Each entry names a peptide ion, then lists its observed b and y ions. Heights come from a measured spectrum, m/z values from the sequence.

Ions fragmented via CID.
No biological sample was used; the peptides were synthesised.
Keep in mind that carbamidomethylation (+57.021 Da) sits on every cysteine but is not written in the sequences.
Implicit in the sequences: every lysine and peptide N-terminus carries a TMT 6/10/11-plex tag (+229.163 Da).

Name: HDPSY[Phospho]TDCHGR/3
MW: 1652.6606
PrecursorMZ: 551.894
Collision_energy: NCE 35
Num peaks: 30
175.119 9 y(1)
232.140 14 y(2)
241.632 8 b(2)²⁺
265.119 6 y(4)²⁺
290.158 4 b(3)²⁺
322.632 3 y(5)²⁺
333.674 5 b(4)²⁺
367.229 7 b(1)
369.199 12 y(3)
373.156 14 y(6)²⁺
455.189 14 b(5)²⁺
482.256 100 b(2)
494.671 31 y(7)²⁺
505.713 18 b(6)²⁺
529.230 77 y(4)
538.187 38 y(8)²⁺
563.226 4 b(7)²⁺
579.309 4 b(3)
586.713 76 y(9)²⁺
643.242 3 b(8)²⁺
644.257 22 y(5)
666.341 8 b(4)
711.771 9 b(9)²⁺
740.282 14 b(10)²⁺
745.305 14 y(6)
909.371 7 b(5)
988.334 8 y(7)
1075.366 2 y(8)
1125.445 3 b(7)
1287.446 1 y(10)

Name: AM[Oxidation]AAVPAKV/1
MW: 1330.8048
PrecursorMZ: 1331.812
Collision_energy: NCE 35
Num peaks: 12
448.243 1 b(2)
475.344 4 y(2)
519.280 4 b(3)
590.317 12 b(4)
643.434 100 y(4)
689.385 44 b(5)
742.502 11 y(5)
813.540 4 y(6)
857.475 3 b(7)
884.577 4 y(7)
1031.612 4 y(8)
1214.733 34 b(8)

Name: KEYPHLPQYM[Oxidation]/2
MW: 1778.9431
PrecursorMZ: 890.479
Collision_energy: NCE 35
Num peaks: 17
329.117 8 y(2)
554.228 44 y(4)
557.326 17 b(5)²⁺
587.428 4 b(1)
613.869 21 b(6)²⁺
662.395 3 b(7)²⁺
667.312 9 y(5)
716.471 11 b(2)
726.424 23 b(8)²⁺
804.371 3 y(6)
807.956 29 b(9)²⁺
879.534 10 b(3)
901.424 4 y(7)
976.587 1 b(4)
1064.487 3 y(8)
1113.646 28 b(5)
1226.730 100 b(6)

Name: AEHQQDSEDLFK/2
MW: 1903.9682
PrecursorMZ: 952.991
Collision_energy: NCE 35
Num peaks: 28
301.207 6 b(1)
376.276 31 y(1)
430.250 28 b(2)
523.344 21 y(2)
541.782 1 y(7)²⁺
567.309 25 b(3)
635.281 10 b(9)²⁺
636.428 100 y(3)
691.823 2 b(10)²⁺
695.367 24 b(4)
738.370 10 y(10)²⁺
751.455 25 y(4)
765.357 2 b(11)²⁺
802.891 4 y(11)²⁺
823.426 19 b(5)
880.498 7 y(5)
938.453 78 b(6)
967.530 77 y(6)
1025.485 4 b(7)
1082.557 20 y(7)
1154.528 17 b(8)
1210.615 13 y(8)
1269.554 79 b(9)
1338.674 11 y(9)
1382.639 13 b(10)
1475.733 22 y(10)
1529.707 15 b(11)
1604.775 4 y(11)

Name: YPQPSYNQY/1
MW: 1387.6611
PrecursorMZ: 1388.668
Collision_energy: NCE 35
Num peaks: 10
393.234 3 b(1)
490.286 1 b(2)
618.345 29 b(3)
771.331 70 y(6)
802.430 10 b(5)
899.389 1 y(7)
965.493 15 b(6)
996.442 100 y(8)
1079.536 20 b(7)
1207.594 33 b(8)

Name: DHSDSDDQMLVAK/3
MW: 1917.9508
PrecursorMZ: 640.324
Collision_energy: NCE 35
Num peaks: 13
376.276 37 y(1)
443.691 2 b(6)²⁺
447.313 98 y(2)
459.786 2 y(6)²⁺
546.381 68 y(3)
565.233 37 b(8)²⁺
618.329 3 y(9)²⁺
630.754 37 b(9)²⁺
659.465 27 y(4)
736.830 100 b(11)²⁺
772.348 35 b(12)²⁺
790.506 5 y(5)
1001.401 3 b(7)

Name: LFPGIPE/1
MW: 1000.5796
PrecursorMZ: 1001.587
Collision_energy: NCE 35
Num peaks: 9
343.254 22 b(1)
358.197 5 y(3)
415.219 4 y(4)
490.323 100 b(2)
512.271 38 y(5)
587.375 7 b(3)
644.397 17 b(4)
659.340 47 y(6)
757.481 6 b(5)

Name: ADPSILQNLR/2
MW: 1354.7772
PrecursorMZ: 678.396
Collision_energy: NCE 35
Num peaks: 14
301.207 7 b(1)
416.234 99 b(2)
513.287 1 b(3)
530.305 1 y(4)
600.319 2 b(4)
643.389 2 y(5)
713.403 7 b(5)
756.473 1 y(6)
826.487 5 b(6)
940.557 100 y(8)
954.546 3 b(7)
1055.584 4 y(9)
1068.589 2 b(8)
1181.673 2 b(9)

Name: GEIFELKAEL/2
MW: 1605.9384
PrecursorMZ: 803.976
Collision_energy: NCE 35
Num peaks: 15
287.192 4 b(1)
416.234 20 b(2)
529.318 13 b(3)
638.389 48 b(7)²⁺
660.884 2 y(9)²⁺
673.908 100 b(8)²⁺
676.387 11 b(4)
689.440 14 y(4)
738.429 92 b(9)²⁺
805.429 1 b(5)
918.513 8 b(6)
931.566 9 y(6)
1078.635 15 y(7)
1191.719 11 y(8)
1320.761 4 y(9)

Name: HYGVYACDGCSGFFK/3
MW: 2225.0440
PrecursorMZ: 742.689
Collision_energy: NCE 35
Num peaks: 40
294.161 1 b(3)²⁺
343.695 9 b(4)²⁺
367.229 4 b(1)
376.276 46 y(1)
425.226 14 b(5)²⁺
460.745 15 b(6)²⁺
487.752 9 y(6)²⁺
516.263 6 y(7)²⁺
523.344 97 y(2)
530.292 10 b(2)
540.760 7 b(7)²⁺
573.776 4 y(8)²⁺
587.314 8 b(3)
598.274 58 b(8)²⁺
626.785 36 b(9)²⁺
653.792 14 y(9)²⁺
670.413 33 y(3)
686.382 36 b(4)
689.310 25 y(10)²⁺
706.800 88 b(10)²⁺
727.434 77 y(4)
750.316 4 b(11)²⁺
770.842 33 y(11)²⁺
778.827 40 b(12)²⁺
814.466 56 y(5)
848.887 4 y(13)²⁺
849.446 27 b(5)
852.361 100 b(13)²⁺
920.483 27 b(6)
925.895 60 b(14)²⁺
930.418 7 y(14)²⁺
974.497 8 y(6)
1031.518 21 y(7)
1080.513 8 b(7)
1146.545 10 y(8)
1195.540 8 b(8)
1252.562 4 b(9)
1306.576 4 y(9)
1377.613 2 y(10)
1412.593 1 b(10)

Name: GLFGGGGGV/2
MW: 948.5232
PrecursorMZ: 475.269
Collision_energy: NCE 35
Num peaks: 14
175.108 21 y(2)
232.129 14 y(3)
287.192 2 b(1)
289.151 12 y(4)
346.172 12 y(5)
400.276 14 b(2)
403.194 36 y(6)
547.344 36 b(3)
550.262 12 y(7)
604.366 14 b(4)
661.387 19 b(5)
718.409 33 b(6)
775.430 64 b(7)
832.451 100 b(8)

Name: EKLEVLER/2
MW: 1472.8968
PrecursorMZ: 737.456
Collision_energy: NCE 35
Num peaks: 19
304.162 3 y(2)
323.182 2 y(5)²⁺
359.213 28 b(1)
379.724 2 y(6)²⁺
417.246 12 y(3)
479.802 21 b(4)²⁺
516.314 72 y(4)
529.337 5 b(5)²⁺
558.353 45 y(7)²⁺
585.879 39 b(6)²⁺
645.357 21 y(5)
650.400 98 b(7)²⁺
716.471 34 b(2)
829.555 19 b(3)
958.597 73 b(4)
1057.666 24 b(5)
1115.699 30 y(7)
1170.750 21 b(6)
1299.792 100 b(7)

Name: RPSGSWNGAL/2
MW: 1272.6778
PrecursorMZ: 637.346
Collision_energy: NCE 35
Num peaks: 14
357.708 3 b(5)²⁺
386.271 10 b(1)
450.748 3 b(6)²⁺
507.770 33 b(7)²⁺
536.280 36 b(8)²⁺
560.283 1 y(5)
571.799 100 b(9)²⁺
627.378 1 b(4)
714.410 2 b(5)
888.421 8 y(9)
900.489 5 b(6)
1014.532 4 b(7)
1071.553 3 b(8)
1142.590 2 b(9)